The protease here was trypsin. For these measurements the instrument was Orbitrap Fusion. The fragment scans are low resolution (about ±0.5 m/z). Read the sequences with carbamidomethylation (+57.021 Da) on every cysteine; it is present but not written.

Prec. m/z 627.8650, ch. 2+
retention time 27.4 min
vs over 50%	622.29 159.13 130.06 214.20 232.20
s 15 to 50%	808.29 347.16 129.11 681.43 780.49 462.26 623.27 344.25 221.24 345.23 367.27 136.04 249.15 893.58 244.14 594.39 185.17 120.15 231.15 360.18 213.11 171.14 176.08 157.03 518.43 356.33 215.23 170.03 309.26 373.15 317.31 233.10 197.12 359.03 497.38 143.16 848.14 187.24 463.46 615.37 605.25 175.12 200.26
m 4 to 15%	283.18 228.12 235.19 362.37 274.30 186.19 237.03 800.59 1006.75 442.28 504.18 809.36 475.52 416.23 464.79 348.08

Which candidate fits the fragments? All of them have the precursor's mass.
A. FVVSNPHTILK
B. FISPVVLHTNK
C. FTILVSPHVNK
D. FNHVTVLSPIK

C
Matched b and y fragment ions: 1 for A, 5 for B, 11 for C and 1 for D.

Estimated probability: 99%
Assignments: 129.11 (y1-H2O), 681.43 (y6), 780.49 (y7), 344.25 (b3-H2O), 221.24 (a2), 249.15 (b2), 893.58 (y8), 244.14 (y2-NH3), 594.39 (y5), 231.15 (b2-H2O), 360.18 (y3), 497.38 (y4), 362.37 (b3), 1006.75 (y9)